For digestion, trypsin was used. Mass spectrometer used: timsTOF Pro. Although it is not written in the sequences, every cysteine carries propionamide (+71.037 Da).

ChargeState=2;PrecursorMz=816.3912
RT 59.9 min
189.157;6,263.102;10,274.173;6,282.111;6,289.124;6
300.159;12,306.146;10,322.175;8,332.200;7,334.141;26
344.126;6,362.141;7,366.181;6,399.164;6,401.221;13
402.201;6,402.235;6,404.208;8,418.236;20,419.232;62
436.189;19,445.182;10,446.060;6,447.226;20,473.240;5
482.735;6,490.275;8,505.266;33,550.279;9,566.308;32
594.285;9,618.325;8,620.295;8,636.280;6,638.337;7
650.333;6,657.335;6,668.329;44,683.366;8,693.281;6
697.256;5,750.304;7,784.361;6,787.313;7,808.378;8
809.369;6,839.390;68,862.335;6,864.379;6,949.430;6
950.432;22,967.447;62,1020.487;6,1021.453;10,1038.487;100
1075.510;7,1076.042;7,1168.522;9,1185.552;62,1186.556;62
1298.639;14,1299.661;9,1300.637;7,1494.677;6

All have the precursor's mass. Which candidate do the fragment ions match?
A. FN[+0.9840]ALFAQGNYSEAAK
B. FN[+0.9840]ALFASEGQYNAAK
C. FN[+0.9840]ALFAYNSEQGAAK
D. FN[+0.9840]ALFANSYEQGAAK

Which one? A, FN[+0.9840]ALFAQGNYSEAAK. Tally of matched b and y ions: 12 for A, 8 for B, 8 for C and 8 for D.

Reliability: confident, 98%
Explained peaks:
418.236 → y4+
505.266 → y5+
668.329 → y6+
839.390 → y8+
967.447 → y9+
1038.487 → y10+
1185.552 → y11+
1298.639 → y12+
263.102 → b2+
334.141 → b3+
447.226 → b4+
594.285 → b5+
949.430 → y9-H2O+
950.432 → y9-NH3+
1020.487 → y10-H2O+
1021.453 → y10-NH3+
1168.522 → y11-NH3+
306.146 → a3+
419.232 → a4+
332.200 → int. ALF
1186.556 → y11+ iso1